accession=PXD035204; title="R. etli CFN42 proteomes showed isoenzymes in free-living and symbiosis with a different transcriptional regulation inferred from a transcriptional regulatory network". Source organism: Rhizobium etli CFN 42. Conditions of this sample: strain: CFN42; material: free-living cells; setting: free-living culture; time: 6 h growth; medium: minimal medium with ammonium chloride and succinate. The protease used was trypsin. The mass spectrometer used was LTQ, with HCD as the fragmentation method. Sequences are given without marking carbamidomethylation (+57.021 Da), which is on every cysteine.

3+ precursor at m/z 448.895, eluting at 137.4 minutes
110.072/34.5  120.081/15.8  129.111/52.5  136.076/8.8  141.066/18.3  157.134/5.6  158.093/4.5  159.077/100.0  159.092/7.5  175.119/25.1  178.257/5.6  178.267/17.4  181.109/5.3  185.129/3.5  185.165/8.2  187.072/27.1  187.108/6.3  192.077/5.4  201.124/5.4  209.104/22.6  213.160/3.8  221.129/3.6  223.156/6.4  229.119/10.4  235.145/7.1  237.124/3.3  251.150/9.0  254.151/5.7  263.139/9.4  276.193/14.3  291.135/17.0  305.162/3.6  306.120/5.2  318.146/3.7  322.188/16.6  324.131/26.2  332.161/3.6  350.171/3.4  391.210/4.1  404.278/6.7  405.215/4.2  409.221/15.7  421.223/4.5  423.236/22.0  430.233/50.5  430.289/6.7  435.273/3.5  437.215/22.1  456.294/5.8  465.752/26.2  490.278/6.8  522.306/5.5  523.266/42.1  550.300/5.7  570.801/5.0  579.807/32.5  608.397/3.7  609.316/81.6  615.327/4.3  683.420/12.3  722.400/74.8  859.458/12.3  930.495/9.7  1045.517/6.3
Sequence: DALDAHLWTFR
Confidence: 0.99
Could also be: -
Mods: none; Monoisotopic mass: 1343.6622 Da; Share of listed intensity explained: 72%; Species: Rhizobium etli
Explained peaks: 110.072 [imm(H)] | 120.081 [imm(F)] | 157.134 [AL-CO internal] | 158.093 [y1-NH3] | 159.077 [a2] | 159.092 [imm(W)] | 175.119 [y1] | 181.109 [AH-CO internal] | 185.129 [AL internal] | 187.072 [b2] | 201.124 [LD-CO internal] | 209.104 [AH internal] | 223.156 [HL-CO internal] | 229.119 [LD internal] | 251.150 [HL internal] | 305.162 [y4(2+)] | 322.188 [y2] | 324.131 [DAH internal] | 421.223 [y6-H2O(2+)] | 423.236 [y3] | 430.233 [y6(2+)] | 437.215 [LDAH internal] | 465.752 [y7(2+)] | 523.266 [y8(2+)] | 570.801 [y9-H2O(2+)] | 579.807 [y9(2+)] | 609.316 [y4] | 615.327 [y10(2+)] | 722.400 [y5] | 859.458 [y6] | 930.495 [y7] | 1045.517 [y8]